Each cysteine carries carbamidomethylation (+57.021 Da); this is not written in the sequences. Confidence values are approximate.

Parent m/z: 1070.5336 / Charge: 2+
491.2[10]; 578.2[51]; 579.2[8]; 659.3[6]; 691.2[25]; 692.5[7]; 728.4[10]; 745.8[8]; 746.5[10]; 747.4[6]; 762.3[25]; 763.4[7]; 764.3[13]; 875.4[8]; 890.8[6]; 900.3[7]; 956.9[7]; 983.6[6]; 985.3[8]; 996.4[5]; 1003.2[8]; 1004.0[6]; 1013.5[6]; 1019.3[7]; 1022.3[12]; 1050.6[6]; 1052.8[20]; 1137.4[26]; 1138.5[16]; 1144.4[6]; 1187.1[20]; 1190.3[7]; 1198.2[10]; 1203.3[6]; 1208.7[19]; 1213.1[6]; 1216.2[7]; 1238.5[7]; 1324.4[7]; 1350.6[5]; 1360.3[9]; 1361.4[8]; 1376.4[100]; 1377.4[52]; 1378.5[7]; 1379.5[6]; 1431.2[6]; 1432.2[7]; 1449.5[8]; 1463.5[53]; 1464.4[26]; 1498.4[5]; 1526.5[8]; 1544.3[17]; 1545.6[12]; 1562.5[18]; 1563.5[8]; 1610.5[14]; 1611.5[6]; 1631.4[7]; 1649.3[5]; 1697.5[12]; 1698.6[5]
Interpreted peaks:
491.2,y(5)+
578.2,y(6)+
579.2,y(6)+ 13C
659.3,b(6)-H2O+
691.2,y(7)+
762.3,y(8)+
763.4,y(8)+ 13C
764.3,b(7)+
875.4,y(9)+
985.3,b(10)-H2O+
1003.2,b(10)+
1004.0,b(10)+ 13C
1022.3,y(10)+
1137.4,y(11)+
1138.5,y(11)+ 13C
1190.3,y(12)-H2O+
1208.7,y(12)+
1350.6,a(13)+
1360.3,b(13)-H2O+
1361.4,b(13)-H2O+ 13C
1376.4,y(14)+
1377.4,y(14)+ 13C
1449.5,b(14)+
1463.5,y(15)+
1464.4,y(15)+ 13C
1562.5,b(15)+
1563.5,b(15)+ 13C
1610.5,y(16)+
1611.5,y(16)+ 13C
1697.5,y(17)+
1698.6,y(17)+ 13C
Shortlist:
1. DLLTSFSPAADFLALSSGDGR (99%)
Chemical formula: C94H146N24O33
Explained intensity: 69%
Backbone bonds with an ion: 12 of 20
Protein: Os03g0300300 protein (LOC_Os03g18840, Q10MP8)
Measured neutral mass: 2139.053 Da

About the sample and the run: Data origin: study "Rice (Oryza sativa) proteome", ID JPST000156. The sample material stems from Oryza sativa. Shotgun proteogenomics of undifferentiated cultured rice cells to build a proteome database that maps peptides to the rice genome and finds novel gene features. Tryptic digests were analysed unfractionated or after strong cation exchange or isoelectric focusing fractionation. Protease for the digest: trypsin. MS instrument: LTQ Orbitrap. Fragment masses are of low resolution, good to about 0.5 m/z.